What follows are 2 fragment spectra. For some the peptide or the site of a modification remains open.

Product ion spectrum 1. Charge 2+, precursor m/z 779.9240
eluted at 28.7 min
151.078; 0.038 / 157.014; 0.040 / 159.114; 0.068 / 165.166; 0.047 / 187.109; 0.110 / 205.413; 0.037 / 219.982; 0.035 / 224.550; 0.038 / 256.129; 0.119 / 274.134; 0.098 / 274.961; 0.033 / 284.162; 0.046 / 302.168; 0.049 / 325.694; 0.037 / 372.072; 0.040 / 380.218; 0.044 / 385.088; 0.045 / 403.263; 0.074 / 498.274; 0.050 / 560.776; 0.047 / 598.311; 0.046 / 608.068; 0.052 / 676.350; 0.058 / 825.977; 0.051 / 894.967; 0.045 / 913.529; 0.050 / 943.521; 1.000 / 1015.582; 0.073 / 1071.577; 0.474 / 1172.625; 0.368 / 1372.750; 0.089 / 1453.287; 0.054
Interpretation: SVSLTGAPESVQK(+57.02)AK - 35%
Marked peaks: 159.114 -> a2+ | 187.109 -> b2+ | 256.129 -> b3-H2O+ | 284.162 -> SLT-H2O internal | 302.168 -> SLT internal | 403.263 -> y3+ | 598.311 -> b7-H2O+ | 943.521 -> y8+ | 1071.577 -> y10+ | 1172.625 -> y11+ | 1372.750 -> y13+

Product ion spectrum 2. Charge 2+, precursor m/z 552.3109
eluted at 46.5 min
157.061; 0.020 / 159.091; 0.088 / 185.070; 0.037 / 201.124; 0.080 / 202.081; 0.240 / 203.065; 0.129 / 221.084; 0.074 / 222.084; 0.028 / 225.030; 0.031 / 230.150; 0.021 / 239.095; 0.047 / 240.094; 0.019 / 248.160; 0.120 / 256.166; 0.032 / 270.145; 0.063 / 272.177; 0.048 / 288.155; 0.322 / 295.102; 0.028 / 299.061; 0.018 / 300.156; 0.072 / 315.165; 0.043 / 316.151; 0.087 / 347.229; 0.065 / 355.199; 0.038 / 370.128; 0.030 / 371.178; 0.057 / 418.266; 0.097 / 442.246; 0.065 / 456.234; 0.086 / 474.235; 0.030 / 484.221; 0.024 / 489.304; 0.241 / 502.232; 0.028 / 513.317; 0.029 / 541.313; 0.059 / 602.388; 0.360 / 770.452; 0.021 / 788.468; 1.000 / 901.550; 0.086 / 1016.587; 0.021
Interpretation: SN(+0.98)IWLAAVTK - 98%
Marked peaks: 159.091 -> imm. W | 201.124 -> VT internal | 203.065 -> b2+ | 230.150 -> y2-H2O+ | 248.160 -> y2+ | 256.166 -> LAA internal | 288.155 -> a3+ | 316.151 -> b3+ | 347.229 -> y3+ | 418.266 -> y4+ | 442.246 -> WLAA internal | 474.235 -> a4+ | 484.221 -> b4-H2O+ | 489.304 -> y5+ | 502.232 -> b4+ | 602.388 -> y6+ | 770.452 -> y7-H2O+ | 788.468 -> y7+ | 901.550 -> y8+ | 1016.587 -> y9+

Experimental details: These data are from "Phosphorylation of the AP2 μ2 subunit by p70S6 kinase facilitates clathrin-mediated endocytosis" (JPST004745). Organism: Rattus rattus. The study asks whether p70S6 kinase phosphorylates the μ2 subunit (Ap2m1) of the endocytic adaptor complex AP2. The digestion used trypsin. Analysis was carried out on LTQ Orbitrap Elite.